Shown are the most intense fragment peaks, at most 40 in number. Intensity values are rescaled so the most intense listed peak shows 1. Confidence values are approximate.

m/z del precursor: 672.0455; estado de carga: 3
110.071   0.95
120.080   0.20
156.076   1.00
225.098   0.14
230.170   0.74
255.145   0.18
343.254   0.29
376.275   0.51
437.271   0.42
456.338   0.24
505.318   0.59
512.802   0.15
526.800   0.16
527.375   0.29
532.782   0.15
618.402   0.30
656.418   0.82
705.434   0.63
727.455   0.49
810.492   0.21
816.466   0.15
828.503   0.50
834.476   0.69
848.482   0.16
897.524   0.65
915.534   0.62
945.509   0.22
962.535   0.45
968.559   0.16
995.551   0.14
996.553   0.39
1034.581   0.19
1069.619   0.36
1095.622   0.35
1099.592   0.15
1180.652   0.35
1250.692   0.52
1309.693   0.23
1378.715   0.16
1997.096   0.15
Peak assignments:
376.275  y1
505.318  y2
618.402  y3
705.434  y4
834.476  y5
962.535  y6
1099.592  y7
343.254  b1
456.338  b2
527.375  b3
656.418  b4
727.455  b5
828.503  b6
915.534  b7
526.800  b8++
1180.652  b9
1309.693  b10
816.466  y5-H2O
945.509  y6-NH3
810.492  b6-H2O
897.524  b7-H2O
1034.581  b8-H2O
1378.715  b11-H2O
225.098  internal-SH
110.071  H immonium
230.170  cleaved tag
Top hit: [TMT6plex]-LLAEATSHQESIEK[TMT6plex]
Est. probability: 99%
Mods: a TMT 6/10/11-plex tag on the N-terminus and a TMT 6/10/11-plex tag on K14
Formula: C82[13C]8H150N20[15N]2O29
Monoisotopic mass: 2013.1148 Da
Mass error: -0.1 ppm
Matched intensity: 71%
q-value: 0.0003

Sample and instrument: Sample organism: Mus musculus. Ex vivo enhanced RNA interactome capture (eRIC) was used to define the RNA-bound proteomes of mouse brain, kidney and liver, comparing UV-crosslinked organ cryosections with non-crosslinked controls and with the total proteome input. The peptides come from proteins digested with trypsin. Spectra were acquired on Orbitrap Fusion Lumos.